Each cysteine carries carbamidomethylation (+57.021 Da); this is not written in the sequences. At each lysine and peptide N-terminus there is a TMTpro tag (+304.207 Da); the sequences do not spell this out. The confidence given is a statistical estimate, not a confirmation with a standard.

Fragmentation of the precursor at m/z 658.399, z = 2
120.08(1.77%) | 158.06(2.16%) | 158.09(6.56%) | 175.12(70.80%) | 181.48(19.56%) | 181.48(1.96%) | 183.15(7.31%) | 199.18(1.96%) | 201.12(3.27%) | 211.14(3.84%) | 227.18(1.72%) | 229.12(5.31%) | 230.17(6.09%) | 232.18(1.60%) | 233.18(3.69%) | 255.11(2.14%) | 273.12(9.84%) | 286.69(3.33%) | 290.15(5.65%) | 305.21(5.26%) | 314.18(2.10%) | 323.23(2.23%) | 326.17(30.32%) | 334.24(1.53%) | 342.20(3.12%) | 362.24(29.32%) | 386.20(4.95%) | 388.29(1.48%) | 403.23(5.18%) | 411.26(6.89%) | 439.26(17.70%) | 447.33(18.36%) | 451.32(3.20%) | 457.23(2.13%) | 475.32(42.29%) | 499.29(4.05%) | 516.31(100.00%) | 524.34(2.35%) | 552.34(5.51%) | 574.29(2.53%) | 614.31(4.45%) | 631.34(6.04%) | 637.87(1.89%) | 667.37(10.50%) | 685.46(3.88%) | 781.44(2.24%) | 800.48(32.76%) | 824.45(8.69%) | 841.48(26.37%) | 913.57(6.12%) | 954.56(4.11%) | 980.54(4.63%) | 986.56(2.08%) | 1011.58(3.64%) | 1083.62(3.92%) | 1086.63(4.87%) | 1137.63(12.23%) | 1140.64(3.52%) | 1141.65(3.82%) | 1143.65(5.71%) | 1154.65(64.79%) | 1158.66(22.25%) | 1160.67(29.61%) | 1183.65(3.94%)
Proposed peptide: GIPIDLLDR
Conf.: uncertain, 50%
Competing matches: GIPLDLLDR [uncertain, 50%]
Annotation under the best match:
516.31 → y4
175.12 → y1
475.32 → b2
800.48 → b5
326.17 → internal PID
362.24 → b1
841.48 → y7
447.33 → a2
439.26 → internal IPID
667.37 → internal PIDLLD
273.12 → y2-NH3
824.45 → y7-NH3
183.15 → internal IP-CO
158.09 → y1-NH3
913.57 → b6
631.34 → y5
290.15 → y2
552.34 → internal PIDLL
229.12 → internal ID
305.21 → whole tag
403.23 → y3
386.20 → y3-NH3
614.31 → y5-NH3
954.56 → y8
499.29 → y4-NH3
685.46 → b4
211.14 → internal IP
201.12 → internal ID-CO
342.20 → internal IDL
457.23 → internal DLLD
199.18 → internal LL-CO
227.18 → internal LL
334.24 → a1

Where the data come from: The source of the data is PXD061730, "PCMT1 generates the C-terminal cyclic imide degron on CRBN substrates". Organisms in this study: Homo sapiens and Mus musculus. Digest: trypsin. Fragment spectra were generated by HCD and measured on Orbitrap Eclipse.